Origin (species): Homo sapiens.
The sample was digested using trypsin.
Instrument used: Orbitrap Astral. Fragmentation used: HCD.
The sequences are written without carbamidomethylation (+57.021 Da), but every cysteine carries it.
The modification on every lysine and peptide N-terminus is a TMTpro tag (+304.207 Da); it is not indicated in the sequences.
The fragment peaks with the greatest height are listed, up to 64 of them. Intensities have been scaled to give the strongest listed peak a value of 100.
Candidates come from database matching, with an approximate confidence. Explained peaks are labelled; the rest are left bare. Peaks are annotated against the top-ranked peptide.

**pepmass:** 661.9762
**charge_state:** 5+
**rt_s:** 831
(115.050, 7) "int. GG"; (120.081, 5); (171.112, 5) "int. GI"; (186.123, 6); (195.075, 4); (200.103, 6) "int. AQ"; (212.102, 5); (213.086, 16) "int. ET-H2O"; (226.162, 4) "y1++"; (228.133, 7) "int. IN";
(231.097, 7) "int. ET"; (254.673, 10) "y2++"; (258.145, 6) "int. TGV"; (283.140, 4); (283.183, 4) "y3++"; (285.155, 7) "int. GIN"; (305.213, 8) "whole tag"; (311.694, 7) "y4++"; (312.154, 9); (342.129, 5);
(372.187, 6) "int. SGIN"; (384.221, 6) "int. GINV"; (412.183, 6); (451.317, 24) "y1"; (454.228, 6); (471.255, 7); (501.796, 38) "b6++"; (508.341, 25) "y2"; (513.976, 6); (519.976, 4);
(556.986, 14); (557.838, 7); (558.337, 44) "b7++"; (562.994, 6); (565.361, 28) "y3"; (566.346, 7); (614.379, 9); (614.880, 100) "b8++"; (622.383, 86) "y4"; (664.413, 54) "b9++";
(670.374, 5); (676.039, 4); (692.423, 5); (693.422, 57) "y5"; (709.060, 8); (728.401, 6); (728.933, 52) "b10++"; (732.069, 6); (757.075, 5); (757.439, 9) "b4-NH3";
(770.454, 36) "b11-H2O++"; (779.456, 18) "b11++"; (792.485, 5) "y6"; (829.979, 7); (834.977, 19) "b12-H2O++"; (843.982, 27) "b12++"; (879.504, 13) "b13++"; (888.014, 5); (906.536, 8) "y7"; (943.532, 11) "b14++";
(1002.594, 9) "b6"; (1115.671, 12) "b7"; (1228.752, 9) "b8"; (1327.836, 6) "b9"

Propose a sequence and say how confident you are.
- RAELVEIIVETEAQTGVSGINVAGGGK, probability 0.99

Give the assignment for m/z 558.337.
m/z 558.337 is assigned as b7++, that is, the first 7 residues (RAELVEI), charge 2+.

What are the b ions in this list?
b6, b7, b8, b9, b10, b11, b12, b13 and b14.

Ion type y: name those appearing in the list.
y1, y2, y3, y4, y5, y6 and y7.